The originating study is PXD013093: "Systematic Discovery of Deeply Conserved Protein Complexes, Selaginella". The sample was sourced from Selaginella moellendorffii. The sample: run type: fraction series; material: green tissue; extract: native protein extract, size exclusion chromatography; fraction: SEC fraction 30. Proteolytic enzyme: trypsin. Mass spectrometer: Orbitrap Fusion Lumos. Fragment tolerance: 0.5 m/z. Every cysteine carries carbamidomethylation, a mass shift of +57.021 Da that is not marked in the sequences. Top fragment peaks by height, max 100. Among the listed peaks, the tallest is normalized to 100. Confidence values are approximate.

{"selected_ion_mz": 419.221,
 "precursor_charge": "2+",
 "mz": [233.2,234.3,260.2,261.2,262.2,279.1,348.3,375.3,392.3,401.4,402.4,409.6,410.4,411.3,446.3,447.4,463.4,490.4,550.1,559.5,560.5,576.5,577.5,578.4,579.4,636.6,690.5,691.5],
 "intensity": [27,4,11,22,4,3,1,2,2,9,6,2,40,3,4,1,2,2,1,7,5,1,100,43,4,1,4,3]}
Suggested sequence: FLSDDLK
Confidence: 0.99
Other possibilities: none in contention
Share of listed intensity explained: 71%
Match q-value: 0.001
Precursor neutral mass: 836.427 Da
Peak labels:
- 233.2: a2
- 260.2: y2
- 261.2: b2
- 348.3: b3
- 375.3: y3
- 410.4: precursor-H2O++
- 446.3: b4-NH3
- 447.4: b4-NH3 M+1
- 463.4: b4
- 559.5: y5-H2O
- 577.5: y5
- 690.5: y6
- 691.5: b6